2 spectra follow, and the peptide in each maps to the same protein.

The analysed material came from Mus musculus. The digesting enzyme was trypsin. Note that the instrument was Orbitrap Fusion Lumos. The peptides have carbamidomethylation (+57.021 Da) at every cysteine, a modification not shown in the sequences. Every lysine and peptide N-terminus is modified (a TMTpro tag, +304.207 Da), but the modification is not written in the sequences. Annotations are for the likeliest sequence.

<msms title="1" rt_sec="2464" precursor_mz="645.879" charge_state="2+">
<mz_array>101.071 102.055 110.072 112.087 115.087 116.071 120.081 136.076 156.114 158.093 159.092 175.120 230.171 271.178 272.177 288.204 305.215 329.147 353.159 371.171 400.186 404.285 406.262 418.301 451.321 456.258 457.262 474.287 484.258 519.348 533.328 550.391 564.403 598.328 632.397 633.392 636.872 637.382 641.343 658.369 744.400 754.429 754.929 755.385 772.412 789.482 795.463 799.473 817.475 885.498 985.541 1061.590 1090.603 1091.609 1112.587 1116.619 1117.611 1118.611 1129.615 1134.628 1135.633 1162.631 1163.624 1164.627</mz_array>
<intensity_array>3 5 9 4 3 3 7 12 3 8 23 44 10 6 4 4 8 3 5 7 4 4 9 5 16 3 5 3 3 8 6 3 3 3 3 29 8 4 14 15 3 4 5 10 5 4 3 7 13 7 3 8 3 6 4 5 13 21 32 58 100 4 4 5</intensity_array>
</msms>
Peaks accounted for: y_1 +R at 175.120 | y_2 +L at 288.204 | y_3 +W at 474.287 | y_5 +PS at 658.369 | y_6 +N at 772.412 | y_7 +L at 885.498 | b_1 +T at 406.262 | b_2 +L at 519.348 | b_3 +N at 633.392 | b_5 +PS at 817.475 | y_1-NH3 at 158.093 | y_2-NH3 at 271.178 | y_3-NH3 at 457.262 | y_5-NH3 at 641.343 | y_6-NH3 at 755.385 | b_5-H2O at 799.473 | b_6-H2O at 985.541 | a_5 at 789.482 | prec-H2O^2 at 636.872 | internal-PSW-H2O at 353.159 | internal-PSW at 371.171 | internal-PSWL at 484.258 | imm. R-NH3 at 112.087 | imm. W at 159.092 | tag ion at 305.215
ID: TLNPSWLR (very strong)

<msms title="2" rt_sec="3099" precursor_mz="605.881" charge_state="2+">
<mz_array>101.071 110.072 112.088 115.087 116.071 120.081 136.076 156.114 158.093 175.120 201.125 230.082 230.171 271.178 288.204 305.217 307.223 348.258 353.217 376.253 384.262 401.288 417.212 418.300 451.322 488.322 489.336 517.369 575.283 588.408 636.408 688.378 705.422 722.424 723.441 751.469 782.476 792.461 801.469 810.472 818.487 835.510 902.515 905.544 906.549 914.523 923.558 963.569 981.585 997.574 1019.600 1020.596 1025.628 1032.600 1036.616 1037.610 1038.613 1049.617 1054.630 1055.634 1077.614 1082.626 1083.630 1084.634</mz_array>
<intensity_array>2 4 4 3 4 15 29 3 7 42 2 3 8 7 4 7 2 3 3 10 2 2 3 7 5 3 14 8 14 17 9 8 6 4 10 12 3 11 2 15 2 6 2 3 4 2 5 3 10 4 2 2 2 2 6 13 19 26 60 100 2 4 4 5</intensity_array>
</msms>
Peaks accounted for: y_1 +R at 175.120 | y_2 +L at 288.204 | y_3 +L at 401.288 | y_4 +S at 488.322 | y_6 +FS at 722.424 | y_7 +L at 835.510 | b_1 +A at 376.253 | b_2 +L at 489.336 | b_3 +F at 636.408 | b_4 +S at 723.441 | b_5 +S at 810.472 | b_6 +L at 923.558 | y_1-NH3 at 158.093 | y_2-NH3 at 271.178 | y_3-NH3 at 384.262 | y_7-NH3 at 818.487 | b_4-H2O at 705.422 | b_5-H2O at 792.461 | b_6-H2O at 905.544 | a_1 at 348.258 | a_5 at 782.476 | imm. R-NH3 at 112.088 | imm. F at 120.081 | tag ion at 305.217
ID: ALFSSLLR (very strong)

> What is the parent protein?
Mitochondrial potassium channel ATP-binding subunit (Abcb8, Q9CXJ4).

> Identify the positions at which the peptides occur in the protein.
ALFSSLLR (212-219), TLNPSWLR (522-529).

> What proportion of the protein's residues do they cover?
They account for 16 of the protein's 717 residues (2%).